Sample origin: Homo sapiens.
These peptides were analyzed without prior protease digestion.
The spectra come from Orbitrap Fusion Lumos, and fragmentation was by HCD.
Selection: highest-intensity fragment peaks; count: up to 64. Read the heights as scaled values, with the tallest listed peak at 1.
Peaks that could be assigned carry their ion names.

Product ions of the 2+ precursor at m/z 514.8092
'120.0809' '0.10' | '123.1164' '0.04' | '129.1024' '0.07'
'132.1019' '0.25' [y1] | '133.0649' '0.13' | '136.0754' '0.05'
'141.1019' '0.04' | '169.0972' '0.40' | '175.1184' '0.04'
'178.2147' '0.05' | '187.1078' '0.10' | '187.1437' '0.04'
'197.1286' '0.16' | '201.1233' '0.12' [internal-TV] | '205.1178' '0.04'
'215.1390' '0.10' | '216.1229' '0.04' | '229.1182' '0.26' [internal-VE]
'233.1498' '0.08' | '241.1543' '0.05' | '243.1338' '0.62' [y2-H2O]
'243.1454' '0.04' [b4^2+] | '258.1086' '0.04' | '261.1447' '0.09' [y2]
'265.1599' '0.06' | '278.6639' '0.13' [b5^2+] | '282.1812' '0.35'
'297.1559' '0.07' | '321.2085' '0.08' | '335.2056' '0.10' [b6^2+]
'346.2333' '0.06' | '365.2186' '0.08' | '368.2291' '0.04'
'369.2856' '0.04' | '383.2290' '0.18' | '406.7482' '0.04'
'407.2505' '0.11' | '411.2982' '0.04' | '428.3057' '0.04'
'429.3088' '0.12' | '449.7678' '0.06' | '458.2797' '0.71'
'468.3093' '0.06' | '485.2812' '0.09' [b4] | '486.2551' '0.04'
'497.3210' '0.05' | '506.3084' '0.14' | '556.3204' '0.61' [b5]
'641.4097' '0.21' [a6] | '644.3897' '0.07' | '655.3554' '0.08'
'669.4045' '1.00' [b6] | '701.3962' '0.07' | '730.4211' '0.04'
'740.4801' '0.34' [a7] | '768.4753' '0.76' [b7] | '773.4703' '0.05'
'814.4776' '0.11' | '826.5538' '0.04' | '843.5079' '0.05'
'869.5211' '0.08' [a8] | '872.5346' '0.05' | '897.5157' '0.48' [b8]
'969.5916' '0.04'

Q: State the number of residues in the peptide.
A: Length: 9 residues.

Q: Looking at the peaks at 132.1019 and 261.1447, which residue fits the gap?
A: Subtraction gives 129.0428, which matches the residue mass of glutamate (E) (129.0426).

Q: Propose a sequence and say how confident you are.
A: RTVQAIVEL
How sure: 0.99